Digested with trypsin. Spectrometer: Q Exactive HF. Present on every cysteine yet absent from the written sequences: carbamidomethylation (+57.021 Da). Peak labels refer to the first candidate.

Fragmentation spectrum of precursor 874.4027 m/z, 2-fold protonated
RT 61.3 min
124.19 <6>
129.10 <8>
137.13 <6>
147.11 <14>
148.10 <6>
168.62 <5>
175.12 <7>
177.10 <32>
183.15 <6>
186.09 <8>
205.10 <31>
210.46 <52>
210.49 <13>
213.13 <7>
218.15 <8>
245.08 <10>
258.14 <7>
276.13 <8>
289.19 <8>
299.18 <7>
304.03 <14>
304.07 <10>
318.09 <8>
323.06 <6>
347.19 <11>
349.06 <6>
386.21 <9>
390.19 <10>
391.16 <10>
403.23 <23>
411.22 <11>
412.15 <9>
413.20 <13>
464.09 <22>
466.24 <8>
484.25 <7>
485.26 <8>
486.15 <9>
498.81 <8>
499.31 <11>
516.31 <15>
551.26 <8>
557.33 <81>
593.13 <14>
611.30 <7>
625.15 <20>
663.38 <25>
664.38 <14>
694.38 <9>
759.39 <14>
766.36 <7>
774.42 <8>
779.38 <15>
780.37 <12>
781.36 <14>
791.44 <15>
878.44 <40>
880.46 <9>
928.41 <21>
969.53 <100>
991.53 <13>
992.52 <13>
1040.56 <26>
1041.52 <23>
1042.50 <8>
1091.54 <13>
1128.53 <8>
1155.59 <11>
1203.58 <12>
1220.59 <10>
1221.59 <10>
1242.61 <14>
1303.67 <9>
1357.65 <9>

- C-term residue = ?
  K, that is, lysine.

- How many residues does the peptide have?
  17 residues long.

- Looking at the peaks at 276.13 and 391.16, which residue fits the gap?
  They sit 115.03 apart, and that matches aspartate (D) (residue mass 115.03).

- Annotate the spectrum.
  - 147.11: y1
- 347.19: y3
- 557.33: y5
- 759.39: y7
- 969.53: y9
- 485.26: y9++
- 1040.56: y10
- 1155.59: y11
- 1357.65: y13
- 205.10: b2
- 276.13: b3
- 391.16: b4
- 129.10: y1-H2O
- 258.14: y2-H2O
- 177.10: a2
- 318.09: internal DDS
- 411.22: internal PLAE
- 413.20: internal PLSD

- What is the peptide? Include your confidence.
  GFADDSDAPLSDPLAEK
Confidence: 0.99

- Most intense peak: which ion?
  Ion: y9. m/z: 969.53. Corresponds to the last 9 residues (PLSDPLAEK), charge 1+.